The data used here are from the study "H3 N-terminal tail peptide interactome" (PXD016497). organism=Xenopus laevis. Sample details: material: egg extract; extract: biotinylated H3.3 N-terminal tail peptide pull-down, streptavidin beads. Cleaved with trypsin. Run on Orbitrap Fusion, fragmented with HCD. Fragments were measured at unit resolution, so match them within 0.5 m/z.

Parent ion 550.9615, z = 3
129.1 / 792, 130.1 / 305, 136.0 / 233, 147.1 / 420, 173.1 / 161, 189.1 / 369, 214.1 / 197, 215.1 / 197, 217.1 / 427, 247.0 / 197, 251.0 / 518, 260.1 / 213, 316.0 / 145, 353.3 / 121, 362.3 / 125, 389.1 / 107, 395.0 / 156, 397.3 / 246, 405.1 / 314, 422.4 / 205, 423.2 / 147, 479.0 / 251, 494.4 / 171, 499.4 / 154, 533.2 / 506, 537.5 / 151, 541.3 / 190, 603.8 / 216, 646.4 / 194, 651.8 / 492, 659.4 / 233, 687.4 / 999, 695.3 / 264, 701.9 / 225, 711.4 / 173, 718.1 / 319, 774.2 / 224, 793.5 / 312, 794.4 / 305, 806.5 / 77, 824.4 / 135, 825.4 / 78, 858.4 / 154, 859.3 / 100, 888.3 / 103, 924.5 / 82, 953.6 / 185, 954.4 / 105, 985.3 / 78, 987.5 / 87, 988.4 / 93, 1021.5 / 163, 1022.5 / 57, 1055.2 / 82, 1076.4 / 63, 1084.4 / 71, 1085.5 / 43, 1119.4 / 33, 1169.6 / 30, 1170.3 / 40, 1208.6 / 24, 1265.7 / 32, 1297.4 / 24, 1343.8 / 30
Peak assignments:
mz,ion
147.1,y_1
260.1,y_2
793.5,y_7
397.3,y_7^2+
1021.5,y_9
603.8,y_11^2+
718.1,y_13^2+
217.1,b_2
858.4,b_8
1084.4,b_10
129.1,y_1-H2O
659.4,y_12-H2O^2+
687.4,b_13-H2O^2+
189.1,a_2
316.0,b_3 or b_6^2+
859.3,b_8 isotope
1022.5,y_9 isotope
1085.5,b_10 isotope
Sequence: SEVEGKDLPEHAVLK
Est. probability: 99%
Chemical formula: C72H119N19O25 | Intensity explained: 41% | Bond coverage: 7 of 14 | Precursor neutral mass: 1649.863 Da | Residues the ladder does not order: S1-E2, V3-E4, G5-K6, D7-L8, P9-E10, H11-V13